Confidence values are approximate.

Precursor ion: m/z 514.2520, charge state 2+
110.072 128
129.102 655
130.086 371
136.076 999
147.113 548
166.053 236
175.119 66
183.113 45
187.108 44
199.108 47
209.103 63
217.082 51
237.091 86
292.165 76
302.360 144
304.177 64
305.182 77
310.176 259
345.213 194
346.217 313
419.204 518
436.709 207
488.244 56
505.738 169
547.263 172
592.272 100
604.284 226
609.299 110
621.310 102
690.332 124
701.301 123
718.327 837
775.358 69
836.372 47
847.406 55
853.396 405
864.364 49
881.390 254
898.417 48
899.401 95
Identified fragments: y1 +K = 147.113, y2 +Y = 310.176, y5 +QGN = 609.299, b2 +RF = 304.177, b3 +D = 419.204, b4 +Q = 547.263, b5 +G = 604.284, b6 +N = 718.327, b7 +Y = 881.390, y1-H2O = 129.102, y1-NH3 = 130.086, y2-H2O = 292.165, y5-NH3 = 592.272, b6-NH3 = 701.301, b7-NH3 = 864.364, a6 = 690.332, a7 = 853.396, p-NH3^2 = 505.738, immonium Y = 136.076
Peptide: RFDQGNYK
Posterior probability: 0.99
Calculated monoisotopic mass: 1026.4883 Da
Mass error: +1.1 ppm
Explained intensity: 74%
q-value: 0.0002
Neutral mass: 1026.489 Da
Stretches of unproven order: R1-F2

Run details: Sample species: Legionella pneumophila. Peptides were produced with trypsin as the protease. Recorded with HCD fragmentation (instrument: Q Exactive).